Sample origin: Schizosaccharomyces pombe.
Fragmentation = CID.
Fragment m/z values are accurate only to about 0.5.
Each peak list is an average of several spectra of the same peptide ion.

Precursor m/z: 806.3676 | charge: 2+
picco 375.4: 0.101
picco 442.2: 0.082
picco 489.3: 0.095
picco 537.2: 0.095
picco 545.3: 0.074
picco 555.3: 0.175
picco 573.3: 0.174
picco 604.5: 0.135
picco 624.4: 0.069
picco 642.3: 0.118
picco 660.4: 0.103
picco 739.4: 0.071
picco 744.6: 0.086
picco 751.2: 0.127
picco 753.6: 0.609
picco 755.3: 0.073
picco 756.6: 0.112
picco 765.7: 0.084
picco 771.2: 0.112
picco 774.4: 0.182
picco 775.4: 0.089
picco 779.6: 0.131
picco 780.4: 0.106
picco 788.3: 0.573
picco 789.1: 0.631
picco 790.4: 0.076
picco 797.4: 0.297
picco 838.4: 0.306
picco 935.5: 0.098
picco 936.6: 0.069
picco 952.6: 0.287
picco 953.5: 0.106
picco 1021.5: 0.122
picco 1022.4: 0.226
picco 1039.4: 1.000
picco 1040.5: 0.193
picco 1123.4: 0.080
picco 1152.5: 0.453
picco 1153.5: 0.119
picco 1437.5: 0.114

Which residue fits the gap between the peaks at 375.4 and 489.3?
The difference is 113.9, which corresponds to asparagine (N), residue mass 114.0.

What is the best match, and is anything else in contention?
DGSSLLSNSM[Oxidation]DNTVR
Reliability: confident

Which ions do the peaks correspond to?
y3 = 375.4, y4 = 489.3, y5 = 604.5, y6 = 751.2, y7 = 838.4, y8 = 952.6, y9 = 1039.4, y10 = 1152.5, b6 = 573.3, b7 = 660.4, b8 = 774.4, b11 = 1123.4, b14 = 1437.5, y8-NH3 = 935.5, y9-H2O = 1021.5, y9-NH3 = 1022.4, y11-H2O++ = 624.4, b5-H2O = 442.2, b6-H2O = 555.3, b7-H2O = 642.3, a6 = 545.3, precursor-H2O++ = 797.4, b8 isotope = 775.4, y8-NH3 isotope = 936.6, y8 isotope = 953.5, y9 isotope = 1040.5, y10 isotope = 1153.5

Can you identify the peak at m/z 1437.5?
At m/z 1437.5: b14, corresponding to the first 14 residues (DGSSLLSNSMDNTV), charge 1+.

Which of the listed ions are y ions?
y3, y4, y5, y6, y7, y8, y9 and y10.

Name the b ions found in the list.
b6, b7, b8, b11 and b14.

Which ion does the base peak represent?
m/z 1039.4 is y9: the last 9 residues (SNSMDNTVR), charge 1+.